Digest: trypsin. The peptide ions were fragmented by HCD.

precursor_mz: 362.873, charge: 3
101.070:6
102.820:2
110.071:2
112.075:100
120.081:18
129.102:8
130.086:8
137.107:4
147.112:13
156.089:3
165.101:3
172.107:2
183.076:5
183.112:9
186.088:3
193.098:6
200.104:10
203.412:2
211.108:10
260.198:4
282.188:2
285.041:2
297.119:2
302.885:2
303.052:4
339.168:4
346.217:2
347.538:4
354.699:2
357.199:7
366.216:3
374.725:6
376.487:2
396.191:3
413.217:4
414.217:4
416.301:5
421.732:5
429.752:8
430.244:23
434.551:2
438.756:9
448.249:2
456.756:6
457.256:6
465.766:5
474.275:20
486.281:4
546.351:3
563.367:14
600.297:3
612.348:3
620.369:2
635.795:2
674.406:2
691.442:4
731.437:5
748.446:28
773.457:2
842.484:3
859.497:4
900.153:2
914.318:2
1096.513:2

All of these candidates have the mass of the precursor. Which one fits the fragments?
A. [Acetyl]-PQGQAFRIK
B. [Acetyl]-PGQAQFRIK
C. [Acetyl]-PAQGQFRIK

[Acetyl]-PAQGQFRIK, listed as C. b and y ions with a match: 7 for A, 9 for B and 14 for C.

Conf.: secure, 99%
Fragment annotation:
ion	m/z
imm(Q)	101.070
a1	112.075
imm(F)	120.081
y1-18	129.102
y1-17	130.086
y1	147.112
internal-AQ-28	172.107
a2	183.112
internal-QG	186.088
b2-18	193.098
internal-AQ	200.104
b2	211.108
y2	260.198
y4^2+	282.188
b3	339.168
y5^2+	346.217
p-17^3+	357.199
y6-17^2+	366.216
y6^2+	374.725
b4	396.191
b7^2+	414.217
y3	416.301
y7-17^2+	430.244
y7^2+	438.756
y8-17^2+	465.766
y8^2+	474.275
y4-17	546.351
y4	563.367
y5-17	674.406
y6	748.446